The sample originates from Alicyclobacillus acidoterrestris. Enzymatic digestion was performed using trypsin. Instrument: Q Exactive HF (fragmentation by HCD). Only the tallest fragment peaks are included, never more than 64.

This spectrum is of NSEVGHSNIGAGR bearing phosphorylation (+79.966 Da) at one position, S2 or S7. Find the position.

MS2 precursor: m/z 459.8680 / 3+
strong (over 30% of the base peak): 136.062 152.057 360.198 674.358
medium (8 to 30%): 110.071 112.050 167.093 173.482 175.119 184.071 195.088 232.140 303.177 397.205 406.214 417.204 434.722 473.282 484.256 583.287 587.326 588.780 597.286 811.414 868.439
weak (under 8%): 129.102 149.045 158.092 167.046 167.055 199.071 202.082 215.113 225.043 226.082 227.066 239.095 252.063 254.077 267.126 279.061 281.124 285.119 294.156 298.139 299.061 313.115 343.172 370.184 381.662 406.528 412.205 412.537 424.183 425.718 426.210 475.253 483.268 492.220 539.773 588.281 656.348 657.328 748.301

Modification site S2, peptide NS[Phospho]EVGHSNIGAGR. The ions y9 2+ at 434.722, y7 at 674.358 and y9 at 868.439 fit S2 and not S7.

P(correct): 99%
Annotation: 110.071 H immonium, 158.092 y1-NH3, 167.093 int(GH-CO), 175.119 y1, 184.071 b2-H3PO4, 195.088 int(GH), 202.082 int(SN), 215.113 y2-NH3, 232.140 y2, 294.156 int(VGH), 303.177 y3, 313.115 b3-H3PO4, 343.172 y4-NH3, 360.198 y4, 397.205 y8-H2O 2+, 406.214 y8 2+, 425.718 y9-H2O 2+, 426.210 y9-NH3 2+, 434.722 y9 2+, 473.282 y5, 475.253 y10-H2O 2+, 484.256 y10 2+, 539.773 y11-H2O 2+, 583.287 y12-H3PO4 2+, 587.326 y6, 656.348 y7-H2O, 657.328 y7-NH3, 674.358 y7, 811.414 y8, 868.439 y9